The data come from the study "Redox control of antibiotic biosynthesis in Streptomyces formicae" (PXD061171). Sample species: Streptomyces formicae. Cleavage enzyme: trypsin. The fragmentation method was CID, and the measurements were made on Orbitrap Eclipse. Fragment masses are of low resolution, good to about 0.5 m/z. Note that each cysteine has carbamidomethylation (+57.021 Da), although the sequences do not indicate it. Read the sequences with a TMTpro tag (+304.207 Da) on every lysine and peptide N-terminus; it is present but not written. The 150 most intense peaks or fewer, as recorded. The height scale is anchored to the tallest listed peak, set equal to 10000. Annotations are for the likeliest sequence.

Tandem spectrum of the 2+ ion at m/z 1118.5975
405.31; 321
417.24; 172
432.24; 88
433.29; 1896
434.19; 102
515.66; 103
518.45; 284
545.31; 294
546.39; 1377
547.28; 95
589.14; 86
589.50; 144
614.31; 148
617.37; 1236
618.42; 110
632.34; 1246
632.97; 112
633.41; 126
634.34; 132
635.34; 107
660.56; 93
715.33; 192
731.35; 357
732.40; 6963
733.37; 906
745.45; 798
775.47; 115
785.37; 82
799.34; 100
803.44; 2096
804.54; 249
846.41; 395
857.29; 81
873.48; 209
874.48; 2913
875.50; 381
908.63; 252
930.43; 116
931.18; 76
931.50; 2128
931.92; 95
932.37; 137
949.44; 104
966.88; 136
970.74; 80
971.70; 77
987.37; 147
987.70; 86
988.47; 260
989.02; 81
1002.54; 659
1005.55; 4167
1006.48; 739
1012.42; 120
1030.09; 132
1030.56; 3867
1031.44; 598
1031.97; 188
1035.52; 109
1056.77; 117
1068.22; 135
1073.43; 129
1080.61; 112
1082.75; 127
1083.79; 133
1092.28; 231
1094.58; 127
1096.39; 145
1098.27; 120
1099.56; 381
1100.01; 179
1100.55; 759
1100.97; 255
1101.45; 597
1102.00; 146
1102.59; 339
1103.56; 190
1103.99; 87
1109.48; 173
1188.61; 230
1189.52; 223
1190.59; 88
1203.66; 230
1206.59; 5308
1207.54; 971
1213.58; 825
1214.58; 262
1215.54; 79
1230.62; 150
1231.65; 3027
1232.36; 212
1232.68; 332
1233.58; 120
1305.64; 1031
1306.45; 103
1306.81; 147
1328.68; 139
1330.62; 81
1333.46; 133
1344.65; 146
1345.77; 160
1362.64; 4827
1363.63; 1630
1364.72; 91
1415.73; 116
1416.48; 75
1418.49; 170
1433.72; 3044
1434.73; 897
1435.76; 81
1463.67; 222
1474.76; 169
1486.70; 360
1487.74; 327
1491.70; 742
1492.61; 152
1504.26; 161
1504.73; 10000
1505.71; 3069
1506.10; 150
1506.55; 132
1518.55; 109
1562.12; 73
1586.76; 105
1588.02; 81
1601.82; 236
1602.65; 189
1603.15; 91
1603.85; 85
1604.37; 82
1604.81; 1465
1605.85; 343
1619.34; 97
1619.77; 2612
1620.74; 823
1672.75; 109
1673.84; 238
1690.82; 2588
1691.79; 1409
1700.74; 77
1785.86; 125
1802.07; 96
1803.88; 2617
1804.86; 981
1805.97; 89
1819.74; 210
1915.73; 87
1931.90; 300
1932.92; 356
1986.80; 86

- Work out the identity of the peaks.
    545.31 y4
  632.34 y5 +S
  745.45 y6 +L
  908.63 y7 +Y
  1005.55 y8 +P
  1206.59 y10 +SN
  1305.64 y11 +V
  1362.64 y12 +G
  1433.72 y13 +A
  1504.73 y14 +A
  1619.77 y15 +D
  1690.82 y16 +A
  1803.88 y17 +L
  433.29 b1 +Q
  546.39 b2 +L
  617.37 b3 +A
  732.40 b4 +D
  803.44 b5 +A
  874.48 b6 +A
  931.50 b7 +G
  1030.56 b8 +V
  1231.65 b10 +SN
  1491.70 b12 +PY
  1604.81 b13 +L
  988.47 y8-NH3
  1188.61 y10-H2O
  1486.70 y14-H2O
  1601.82 y15-H2O
  1099.56 b9-H2O
  1100.55 b9-NH3
  1213.58 b10-H2O
  405.31 a1
  518.45 a2
  1002.54 a8
  1203.66 a10
  1463.67 a12
  434.19 b1+i
  547.28 b2+i
  618.42 b3+i
  733.37 b4+i
  804.54 b5+i
  875.50 b6+i
  1006.48 y8+i
  1031.44 b8+i
  1207.54 y10+i
  1306.45 y11+i
  1363.63 y12+i
  1434.73 y13+i
  1492.61 b12+i
  1505.71 y14+i
  1602.65 y15-H2O+i
  1605.85 b13+i
  1620.74 y15+i
  1804.86 y17+i

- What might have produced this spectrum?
  QLADAAGVSNPYLSQIER, near certain

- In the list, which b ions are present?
  b1, b2, b3, b4, b5, b6, b7, b8, b10, b12 and b13.

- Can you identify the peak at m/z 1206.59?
  Identity of m/z 1206.59: y10 - the last 10 residues (SNPYLSQIER), charge 1+.

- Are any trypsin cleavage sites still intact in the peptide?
  None.

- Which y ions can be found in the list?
  y4, y5, y6, y7, y8, y10, y11, y12, y13, y14, y15, y16 and y17.